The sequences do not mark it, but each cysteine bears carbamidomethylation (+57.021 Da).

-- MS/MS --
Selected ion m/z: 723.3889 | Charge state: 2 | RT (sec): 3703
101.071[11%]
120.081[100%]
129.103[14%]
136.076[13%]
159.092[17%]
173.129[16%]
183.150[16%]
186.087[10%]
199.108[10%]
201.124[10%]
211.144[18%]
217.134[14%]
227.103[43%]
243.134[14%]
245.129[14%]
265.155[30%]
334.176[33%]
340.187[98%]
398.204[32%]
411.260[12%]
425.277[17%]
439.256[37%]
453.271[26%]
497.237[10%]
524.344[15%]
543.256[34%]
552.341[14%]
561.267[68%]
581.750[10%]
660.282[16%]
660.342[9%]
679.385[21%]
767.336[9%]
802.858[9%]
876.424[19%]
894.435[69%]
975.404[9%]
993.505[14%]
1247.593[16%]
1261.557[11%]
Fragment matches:
334.176	y3 +PFA
497.237	y4 +Y
894.435	y8
993.505	y9 +V
211.144	b2 +LP
340.187	b3 +E
453.271	b4 +I
552.341	b5 +V
876.424	y8-H2O
183.150	a2
425.277	a4
524.344	a5
199.108	int PE-CO
217.134	int PF-CO
227.103	int PE
243.134	int EI
245.129	int PF
398.204	int PGDK
439.256	int PEIV
561.267	int PGDKY
120.081	Imm-F
136.076	Imm-Y
Likeliest peptide: LPEIVPGDKYPFA - 99%
Modifications: none
Intensity explained: 73%
Bond coverage: 6 of 12
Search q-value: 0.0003
Protein match: Uncharacterized protein LOC116300603 (LOC116300603, A0A6P8ICM1)
Residues: 78-90
Observed mass: 1444.763 Da
Cleavage: one end was not made by the enzyme
Residues whose order the peaks leave open: L1-P2, P6-K9, P11-A13

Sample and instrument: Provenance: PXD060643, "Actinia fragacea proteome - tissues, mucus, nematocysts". Source organism: Actinia fragacea. Sample details: extract: SDT buffer protein extract, trypsin digest. Protein cleavage by trypsin. Fragmentation was carried out by HCD, with Q Exactive HF as the instrument.